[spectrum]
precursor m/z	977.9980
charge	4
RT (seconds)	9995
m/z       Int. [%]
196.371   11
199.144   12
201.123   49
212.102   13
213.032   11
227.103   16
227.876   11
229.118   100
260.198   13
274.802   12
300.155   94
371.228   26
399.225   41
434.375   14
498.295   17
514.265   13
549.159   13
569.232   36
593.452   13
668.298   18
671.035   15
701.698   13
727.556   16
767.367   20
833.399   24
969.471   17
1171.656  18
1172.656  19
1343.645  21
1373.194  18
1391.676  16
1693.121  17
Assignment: VEAVVVSTQHDPEPAGM[Oxidation]SEAEFQAVIKNDVIENVIK, uncertain
Explained peaks:
| m/z | ion |
|---|---|
| 199.144 | VV internal |
| 201.123 | a2 |
| 227.103 | PE internal |
| 229.118 | b2 |
| 260.198 | y2 |
| 300.155 | b3 |
| 371.228 | a4 |
| 399.225 | b4 |
| 498.295 | b5 |
| 1171.656 | y10 |
| 1172.656 | y10 isotope |
| 1391.676 | b13 |

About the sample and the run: Species sampled: Chlorobaculum tepidum TLS. Recorded for this sample: material: whole cell lysate; time: 20 hours post incubation. The proteins underwent trypsin digestion. Frag. method: HCD.